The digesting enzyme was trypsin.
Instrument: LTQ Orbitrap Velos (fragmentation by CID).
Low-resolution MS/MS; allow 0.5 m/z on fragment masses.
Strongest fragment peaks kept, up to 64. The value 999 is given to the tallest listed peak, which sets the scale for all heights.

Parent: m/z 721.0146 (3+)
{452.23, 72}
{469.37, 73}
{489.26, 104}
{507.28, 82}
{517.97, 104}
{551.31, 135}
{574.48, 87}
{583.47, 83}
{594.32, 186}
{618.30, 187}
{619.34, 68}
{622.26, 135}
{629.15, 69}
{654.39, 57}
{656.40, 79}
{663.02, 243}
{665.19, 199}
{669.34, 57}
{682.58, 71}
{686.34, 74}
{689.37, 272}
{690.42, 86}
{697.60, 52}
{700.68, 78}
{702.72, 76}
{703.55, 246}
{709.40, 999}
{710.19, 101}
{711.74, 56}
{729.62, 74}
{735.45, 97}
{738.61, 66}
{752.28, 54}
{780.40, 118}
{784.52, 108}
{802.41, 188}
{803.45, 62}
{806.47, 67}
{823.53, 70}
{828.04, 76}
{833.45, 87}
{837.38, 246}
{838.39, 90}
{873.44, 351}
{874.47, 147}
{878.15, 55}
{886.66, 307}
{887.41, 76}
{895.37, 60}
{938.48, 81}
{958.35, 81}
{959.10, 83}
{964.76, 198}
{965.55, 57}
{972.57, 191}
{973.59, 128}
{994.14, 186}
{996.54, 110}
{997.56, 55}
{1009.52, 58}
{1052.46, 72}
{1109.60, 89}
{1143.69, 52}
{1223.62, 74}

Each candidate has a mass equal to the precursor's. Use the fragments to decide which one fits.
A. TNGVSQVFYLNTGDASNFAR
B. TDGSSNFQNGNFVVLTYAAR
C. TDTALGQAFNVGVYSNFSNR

A, TNGVSQVFYLNTGDASNFAR.

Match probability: 0.99
What each peak is: 489.26 (y4-18), 507.28 (y4), 574.48 (y11-18(2+)), 583.47 (y11(2+)), 594.32 (y5), 663.02 (b12(2+)), 665.19 (y12(2+) or y6), 669.34 (b7-17), 686.34 (b7), 738.61 (y13(2+)), 780.40 (y7), 784.52 (b15(2+)), 828.04 (b16(2+)), 833.45 (b8), 837.38 (y8), 838.39 (y8 M+1), 886.66 (y16-18(2+)), 895.37 (y16(2+)), 938.48 (y9), 958.35 (b18(2+)), 994.14 (b19(2+)), 996.54 (b9), 997.56 (b9 M+1), 1052.46 (y10), 1109.60 (b10), 1223.62 (b11)